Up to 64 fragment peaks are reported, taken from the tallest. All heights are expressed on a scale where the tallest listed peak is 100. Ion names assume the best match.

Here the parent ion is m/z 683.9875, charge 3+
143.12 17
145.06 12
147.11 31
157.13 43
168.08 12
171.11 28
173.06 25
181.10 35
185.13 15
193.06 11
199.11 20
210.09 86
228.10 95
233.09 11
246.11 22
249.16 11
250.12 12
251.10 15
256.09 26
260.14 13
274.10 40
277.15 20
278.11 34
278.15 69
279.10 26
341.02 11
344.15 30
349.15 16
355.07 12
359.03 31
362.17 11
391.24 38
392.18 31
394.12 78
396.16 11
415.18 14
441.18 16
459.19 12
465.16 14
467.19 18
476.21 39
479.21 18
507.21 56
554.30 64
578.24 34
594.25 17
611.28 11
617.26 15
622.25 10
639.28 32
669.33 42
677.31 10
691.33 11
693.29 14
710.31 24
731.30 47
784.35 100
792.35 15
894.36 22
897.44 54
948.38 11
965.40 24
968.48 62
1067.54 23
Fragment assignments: 145.06 is a_2, 147.11 is y_1, 173.06 is b_2, 246.11 is a_3, 256.09 is b_3-H2O, 260.14 is y_2-H2O, 274.10 is b_3, 278.15 is y_2, 349.15 is internal-NYA, 362.17 is internal-PTY, 391.24 is y_3, 392.18 is internal-DYL, 394.12 is internal-DDY, 415.18 is internal-AIDD, 441.18 is internal-YNY, 476.21 is internal-PTYN, 507.21 is internal-IDDY, 554.30 is y_4, 617.26 is b_6-H2O, 639.28 is internal-PTYNY, 669.33 is y_5, 710.31 is internal-PTYNYA, 731.30 is b_7-H2O, 784.35 is y_6, 894.36 is b_8-H2O, 897.44 is y_7, 965.40 is b_9-H2O, 968.48 is y_8, 1067.54 is y_9
Possible identities:
1. DGTPTYNYAVAIDDYLMK - 0.99
Mods: none | Calculated mass: 2048.9401 Da | Bond coverage: 11 of 17 | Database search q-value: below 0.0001 | Protein match: Glutamate--tRNA ligase (gltX, A0A0B6ADX5) | Location: 191-208 | Taxon: Priestia megaterium | Order taken from the database: D1-G2, P4-A9

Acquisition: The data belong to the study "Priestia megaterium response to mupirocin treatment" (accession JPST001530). The biological material was derived from Priestia megaterium NBRC 15308 = ATCC 14581. Experimental condition: strain: NBRC 15308 (ATCC 14581). Proteins were cut into peptides with trypsin. Spectrometer: Q Exactive.